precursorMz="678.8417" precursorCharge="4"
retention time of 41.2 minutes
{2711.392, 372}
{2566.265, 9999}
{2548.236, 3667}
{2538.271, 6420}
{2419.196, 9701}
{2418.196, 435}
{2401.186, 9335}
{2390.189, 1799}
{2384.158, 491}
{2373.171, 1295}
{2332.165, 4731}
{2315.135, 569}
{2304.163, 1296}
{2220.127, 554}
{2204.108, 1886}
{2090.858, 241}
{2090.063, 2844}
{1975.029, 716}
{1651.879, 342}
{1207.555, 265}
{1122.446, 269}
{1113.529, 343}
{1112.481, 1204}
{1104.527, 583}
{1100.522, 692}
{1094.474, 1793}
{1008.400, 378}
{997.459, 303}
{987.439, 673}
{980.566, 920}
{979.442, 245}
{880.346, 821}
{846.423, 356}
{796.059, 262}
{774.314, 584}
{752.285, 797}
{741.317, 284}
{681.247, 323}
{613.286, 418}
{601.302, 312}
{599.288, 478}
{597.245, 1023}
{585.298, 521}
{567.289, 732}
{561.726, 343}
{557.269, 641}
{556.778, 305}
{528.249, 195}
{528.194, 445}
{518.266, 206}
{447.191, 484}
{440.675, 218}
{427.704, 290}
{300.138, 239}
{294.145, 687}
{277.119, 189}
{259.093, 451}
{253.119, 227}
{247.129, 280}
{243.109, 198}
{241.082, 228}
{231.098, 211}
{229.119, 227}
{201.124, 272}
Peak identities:
294.145	y(2)
1100.522	y(19)(2+)
980.566	b(8)
1651.879	b(14)
1975.029	b(17)
2090.063	b(18)
2204.108	b(19)
2332.165	b(20)
2419.196	b(21)
2566.265	b(22)
277.119	y(2)-NH3
2315.135	b(20)-NH3
2401.186	b(21)-H2O
2548.236	b(22)-H2O
2304.163	a(20)
2538.271	a(22)
243.109	int. NQ
Match: KERVVRPDSELGERPPEDNQSFQ (probable, 90%)
PTMs: none
Molecular formula: C114H182N36O41
Calculated mass: 2711.3263 Da
Error: +4.2 ppm
Share of listed intensity explained: 70%
Cleavages seen: 9 of 22
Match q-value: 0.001
Organism: Homo sapiens
Neutral mass: 2711.338 Da
Order not shown by the fragments: K1-V4, V5-D8, S9-R14, P15-E17

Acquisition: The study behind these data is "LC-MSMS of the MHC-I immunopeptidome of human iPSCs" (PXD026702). The sample was obtained from Homo sapiens. Sample details: strain: Fibro-iPSC; material: cells; treatment: untreated; extract: MHC class I immunoprecipitation (W6/32). The peptides were measured without protease digestion. For these measurements the instrument was Q Exactive HF.